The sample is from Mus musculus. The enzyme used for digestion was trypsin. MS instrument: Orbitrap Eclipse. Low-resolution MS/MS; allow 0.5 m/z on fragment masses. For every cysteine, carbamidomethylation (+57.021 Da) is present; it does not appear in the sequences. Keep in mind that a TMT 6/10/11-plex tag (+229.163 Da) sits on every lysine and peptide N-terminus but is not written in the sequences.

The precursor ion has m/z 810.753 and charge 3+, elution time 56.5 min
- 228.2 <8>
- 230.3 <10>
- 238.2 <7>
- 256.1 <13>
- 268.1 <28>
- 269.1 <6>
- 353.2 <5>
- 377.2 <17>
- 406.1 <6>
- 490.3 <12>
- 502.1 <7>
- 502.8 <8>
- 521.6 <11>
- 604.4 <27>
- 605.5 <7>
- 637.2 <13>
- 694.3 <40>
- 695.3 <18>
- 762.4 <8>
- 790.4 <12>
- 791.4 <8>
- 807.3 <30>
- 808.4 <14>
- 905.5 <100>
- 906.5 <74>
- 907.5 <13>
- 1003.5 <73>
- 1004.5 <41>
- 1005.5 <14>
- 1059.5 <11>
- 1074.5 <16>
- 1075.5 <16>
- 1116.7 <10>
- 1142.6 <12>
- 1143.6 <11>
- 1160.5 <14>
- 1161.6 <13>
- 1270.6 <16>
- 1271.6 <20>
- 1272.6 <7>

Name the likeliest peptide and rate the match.
1. FLNWDPGTPVAPVIGGSSCAR | secure

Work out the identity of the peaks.
y3 (406.1) | y6 (637.2) | y7 (694.3) | y8 (807.3) | y9 (906.5) | y10 (1003.5) | y10++ (502.1) | y11 (1074.5) | y13 (1270.6) | b1 (377.2) | b2 (490.3) | b3 (604.4) | b4 (790.4) | b5 (905.5) | b7 (1059.5) | b8 (1160.5) | y2-H2O (228.2) | b8-H2O (1142.6) | a4 (762.4) | b3 isotope (605.5) | y7 isotope (695.3) | b4 isotope (791.4) | y8 isotope (808.4) | y9 isotope (907.5) | y10 isotope (1004.5) | b8-H2O isotope (1143.6) | b8 isotope (1161.6)

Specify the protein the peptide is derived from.
Lymphocyte antigen 75 (Ly75, Q60767), residues 299 to 319.

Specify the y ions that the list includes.
y3, y6, y7, y8, y9, y10, y11 and y13.